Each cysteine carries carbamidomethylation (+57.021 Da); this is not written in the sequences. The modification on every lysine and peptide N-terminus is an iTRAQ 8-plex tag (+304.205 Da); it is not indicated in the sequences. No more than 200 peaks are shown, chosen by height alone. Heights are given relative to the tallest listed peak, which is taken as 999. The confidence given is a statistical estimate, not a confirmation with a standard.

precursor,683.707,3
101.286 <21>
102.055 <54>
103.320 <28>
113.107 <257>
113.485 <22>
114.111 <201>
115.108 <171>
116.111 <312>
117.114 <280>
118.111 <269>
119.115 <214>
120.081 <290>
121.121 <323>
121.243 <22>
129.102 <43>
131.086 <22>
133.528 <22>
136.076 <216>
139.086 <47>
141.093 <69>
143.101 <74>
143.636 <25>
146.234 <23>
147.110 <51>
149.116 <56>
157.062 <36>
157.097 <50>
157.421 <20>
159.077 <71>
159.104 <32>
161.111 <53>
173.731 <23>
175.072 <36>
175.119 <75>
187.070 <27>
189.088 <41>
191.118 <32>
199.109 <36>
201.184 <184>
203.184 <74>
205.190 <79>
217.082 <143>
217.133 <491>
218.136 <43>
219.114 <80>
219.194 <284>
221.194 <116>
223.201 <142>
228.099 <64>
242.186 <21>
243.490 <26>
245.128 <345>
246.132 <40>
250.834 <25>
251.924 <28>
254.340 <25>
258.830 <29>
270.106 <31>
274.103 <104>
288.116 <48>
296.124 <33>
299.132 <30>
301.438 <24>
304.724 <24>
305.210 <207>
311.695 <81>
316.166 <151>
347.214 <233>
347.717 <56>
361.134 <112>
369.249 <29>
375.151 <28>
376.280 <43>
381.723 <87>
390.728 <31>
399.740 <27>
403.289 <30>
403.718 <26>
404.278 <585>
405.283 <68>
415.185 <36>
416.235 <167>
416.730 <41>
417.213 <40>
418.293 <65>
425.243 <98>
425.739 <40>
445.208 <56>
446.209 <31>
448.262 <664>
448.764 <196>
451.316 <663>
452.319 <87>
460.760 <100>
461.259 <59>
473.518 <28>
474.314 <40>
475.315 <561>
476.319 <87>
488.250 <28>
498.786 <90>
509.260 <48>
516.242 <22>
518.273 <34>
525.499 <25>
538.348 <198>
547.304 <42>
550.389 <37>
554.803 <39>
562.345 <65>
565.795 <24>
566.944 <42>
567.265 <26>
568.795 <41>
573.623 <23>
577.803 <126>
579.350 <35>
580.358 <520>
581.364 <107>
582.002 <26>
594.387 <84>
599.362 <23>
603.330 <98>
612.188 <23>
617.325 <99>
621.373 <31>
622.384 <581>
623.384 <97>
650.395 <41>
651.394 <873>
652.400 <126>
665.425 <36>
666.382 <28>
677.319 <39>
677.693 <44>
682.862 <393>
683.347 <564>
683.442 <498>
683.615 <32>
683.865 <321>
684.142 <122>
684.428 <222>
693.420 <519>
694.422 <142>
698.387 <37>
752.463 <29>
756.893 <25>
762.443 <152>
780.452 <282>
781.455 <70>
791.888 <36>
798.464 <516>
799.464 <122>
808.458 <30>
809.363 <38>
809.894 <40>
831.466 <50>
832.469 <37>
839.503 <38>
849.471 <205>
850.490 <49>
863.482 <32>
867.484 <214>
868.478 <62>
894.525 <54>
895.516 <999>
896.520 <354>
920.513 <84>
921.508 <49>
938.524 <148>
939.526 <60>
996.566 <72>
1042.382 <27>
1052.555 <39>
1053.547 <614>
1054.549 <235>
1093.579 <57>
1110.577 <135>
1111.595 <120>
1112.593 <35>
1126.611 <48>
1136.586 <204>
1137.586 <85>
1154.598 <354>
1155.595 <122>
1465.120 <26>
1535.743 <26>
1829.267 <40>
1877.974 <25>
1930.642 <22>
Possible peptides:
1. VAFASSADTPFAEK (confidence 0.99)
Modifications: only the fixed ones
Explained intensity: 66%
Bonds covered: 13 of 13
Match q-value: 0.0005
Residues whose order the peaks leave open: none
Assigned peaks: 102.055 = Imm-E; 113.107 = tag reporter; 114.111 = tag reporter; 115.108 = tag reporter; 116.111 = tag reporter; 117.114 = tag reporter; 118.111 = tag reporter; 119.115 = tag reporter; 121.121 = tag reporter; 157.062 = internal SS-H2O; 159.077 = internal AS; 175.072 = internal SS; 187.070 = internal AD; 189.088 = internal DT-CO; 191.118 = internal AF-CO; 199.109 = internal TP; 217.082 = internal DT; 217.133 = internal PF-CO; 218.136 = internal PF-CO iso1; 219.114 = internal AF; 245.128 = internal PF; 246.132 = internal PF iso1; 270.106 = internal ADT-H2O; 274.103 = internal SAD; 288.116 = internal ADT; 305.210 = intact tag; 316.166 = internal PFA; 361.134 = internal SSAD; 375.151 = internal SADT; 376.280 = a1; 390.728 = y4-H2O++; 399.740 = y4++; 404.278 = b1; 405.283 = b1 iso1; 417.213 = internal TPFA; 445.208 = internal PFAE; 446.209 = internal PFAE iso1; 448.262 = y5++; 448.764 = y5++ iso1; 451.316 = y1; 452.319 = y1 iso1; 475.315 = b2; 476.319 = b2 iso1; 498.786 = y6++; 562.345 = y2-H2O; 580.358 = y2; 581.364 = y2 iso1; 594.387 = a3; 622.384 = b3; 623.384 = b3 iso1; 651.394 = y3; 652.400 = y3 iso1; 665.425 = a4; 693.420 = b4; 694.422 = b4 iso1; 752.463 = a5; 762.443 = b5-H2O; 780.452 = b5; 781.455 = b5 iso1; 798.464 = y4; 799.464 = y4 iso1; 849.471 = b6-H2O; 867.484 = b6; 895.516 = y5; 896.520 = y5 iso1; 920.513 = b7-H2O; 921.508 = b7-H2O iso1; 938.524 = b7; 939.526 = b7 iso1; 996.566 = y6; 1053.547 = b8; 1054.549 = b8 iso1; 1093.579 = y7-H2O; 1111.595 = y7; 1112.593 = y7 iso1; 1136.586 = b9-H2O; 1137.586 = b9-H2O iso1; 1154.598 = b9; 1155.595 = b9 iso1

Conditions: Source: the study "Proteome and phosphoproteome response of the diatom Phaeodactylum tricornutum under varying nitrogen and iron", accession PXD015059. Derived from Phaeodactylum tricornutum. The sample: material: cells. Digest: trypsin. Which instrument? LTQ Orbitrap Velos.